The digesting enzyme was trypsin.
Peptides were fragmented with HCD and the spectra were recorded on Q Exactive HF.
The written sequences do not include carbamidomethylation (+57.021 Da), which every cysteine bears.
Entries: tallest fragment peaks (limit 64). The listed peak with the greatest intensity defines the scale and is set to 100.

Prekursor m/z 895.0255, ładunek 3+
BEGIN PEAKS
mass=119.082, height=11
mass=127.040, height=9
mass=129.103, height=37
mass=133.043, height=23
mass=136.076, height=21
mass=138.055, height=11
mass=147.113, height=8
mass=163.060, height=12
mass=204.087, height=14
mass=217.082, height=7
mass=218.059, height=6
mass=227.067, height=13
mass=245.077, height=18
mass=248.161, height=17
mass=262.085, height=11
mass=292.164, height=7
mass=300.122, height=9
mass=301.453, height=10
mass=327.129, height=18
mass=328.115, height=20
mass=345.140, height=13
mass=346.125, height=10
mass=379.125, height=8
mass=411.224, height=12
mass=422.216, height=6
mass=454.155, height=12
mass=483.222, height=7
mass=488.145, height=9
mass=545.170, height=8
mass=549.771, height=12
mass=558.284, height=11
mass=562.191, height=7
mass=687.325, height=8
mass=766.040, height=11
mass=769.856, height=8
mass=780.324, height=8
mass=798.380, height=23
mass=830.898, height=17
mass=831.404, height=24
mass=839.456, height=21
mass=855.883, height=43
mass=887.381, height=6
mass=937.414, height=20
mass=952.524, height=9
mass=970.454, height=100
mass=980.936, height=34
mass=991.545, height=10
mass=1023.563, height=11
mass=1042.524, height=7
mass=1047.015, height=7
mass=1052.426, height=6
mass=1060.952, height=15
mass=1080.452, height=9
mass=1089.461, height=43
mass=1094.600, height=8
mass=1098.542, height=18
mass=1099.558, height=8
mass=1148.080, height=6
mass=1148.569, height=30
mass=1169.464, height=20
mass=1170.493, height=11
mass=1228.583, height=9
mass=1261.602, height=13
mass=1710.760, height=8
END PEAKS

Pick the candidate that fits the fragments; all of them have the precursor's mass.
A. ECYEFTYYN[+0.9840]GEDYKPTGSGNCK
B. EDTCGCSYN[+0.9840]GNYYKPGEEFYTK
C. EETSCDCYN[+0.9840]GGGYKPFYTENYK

Candidate B.

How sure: firm, 98%
Fragment ions: 147.113 = y1, 248.161 = y2, 411.224 = y3, 558.284 = y4, 687.325 = y5, 970.454 = y8, 1098.542 = y9, 549.771 = y9 2+, 1261.602 = y10, 769.856 = y12 2+, 798.380 = y13 2+, 1710.760 = y14, 855.883 = y14 2+, 937.414 = y15 2+, 980.936 = y16 2+, 1060.952 = y17 2+, 1089.461 = y18 2+, 1169.464 = y19 2+, 245.077 = b2, 346.125 = b3, 129.103 = y1-H2O, 1052.426 = y17-NH3 2+, 1080.452 = y18-H2O 2+, 227.067 = b2-H2O, 328.115 = b3-H2O, 488.145 = b4-H2O, 545.170 = b5-H2O, 217.082 = a2, 218.059 = CG internal, 262.085 = TC internal, 292.164 = YK internal, 133.043 = imm C(cam), 136.076 = imm Y